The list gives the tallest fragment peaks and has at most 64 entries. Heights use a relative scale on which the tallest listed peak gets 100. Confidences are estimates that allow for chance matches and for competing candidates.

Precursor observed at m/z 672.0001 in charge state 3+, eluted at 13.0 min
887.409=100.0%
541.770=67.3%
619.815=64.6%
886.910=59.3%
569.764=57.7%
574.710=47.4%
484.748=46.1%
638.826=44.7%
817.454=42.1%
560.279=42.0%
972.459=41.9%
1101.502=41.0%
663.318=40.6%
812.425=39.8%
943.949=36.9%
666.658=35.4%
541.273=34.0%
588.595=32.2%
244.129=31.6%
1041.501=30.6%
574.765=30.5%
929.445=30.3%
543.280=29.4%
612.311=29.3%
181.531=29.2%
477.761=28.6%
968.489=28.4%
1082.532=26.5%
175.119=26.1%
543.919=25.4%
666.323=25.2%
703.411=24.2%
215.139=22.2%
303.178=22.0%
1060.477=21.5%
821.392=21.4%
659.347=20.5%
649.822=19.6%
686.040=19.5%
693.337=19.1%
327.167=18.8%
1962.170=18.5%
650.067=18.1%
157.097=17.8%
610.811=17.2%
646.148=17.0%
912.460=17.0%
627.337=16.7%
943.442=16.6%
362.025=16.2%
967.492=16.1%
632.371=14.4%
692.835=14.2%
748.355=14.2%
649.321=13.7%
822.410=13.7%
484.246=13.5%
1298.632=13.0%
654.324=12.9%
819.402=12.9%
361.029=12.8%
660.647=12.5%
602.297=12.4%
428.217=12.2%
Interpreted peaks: 175.119 -> y1+, 632.371 -> y5+, 703.411 -> y6+, 817.454 -> y7+, 477.761 -> y8++, 543.280 -> y9++, 649.321 -> y11++, 692.835 -> y12++, 821.392 -> y14++, 886.910 -> y15++, 943.442 -> y16++, 929.445 -> b8+, 1060.477 -> b9+, 748.355 -> y13-NH3++, 612.311 -> b5-H2O+, 666.323 -> p-NH3+++, 428.217 -> int NAEI, 649.822 -> y11++ isotope, 666.658 -> p-NH3+++ isotope, 693.337 -> y12++ isotope, 887.409 -> y15++ isotope, 943.949 -> y16++ isotope
Sequences that fit:
  KIMEQSPDMHNAEISKR	99%
Modifications: none; Precursor error: +0.6 ppm; Cleavages seen: 11 of 16; Precursor neutral mass: 2012.978 Da; Stretches of unproven order: E4-Q5, P7-D8, E13-K16

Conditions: Source species: Homo sapiens. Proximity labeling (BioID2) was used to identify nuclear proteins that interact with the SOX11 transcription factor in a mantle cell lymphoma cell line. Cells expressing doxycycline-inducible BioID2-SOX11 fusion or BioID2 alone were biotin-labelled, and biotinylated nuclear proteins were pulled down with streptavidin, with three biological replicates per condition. Enzyme: trypsin. The spectra come from Orbitrap Fusion Lumos, and fragmentation was by HCD.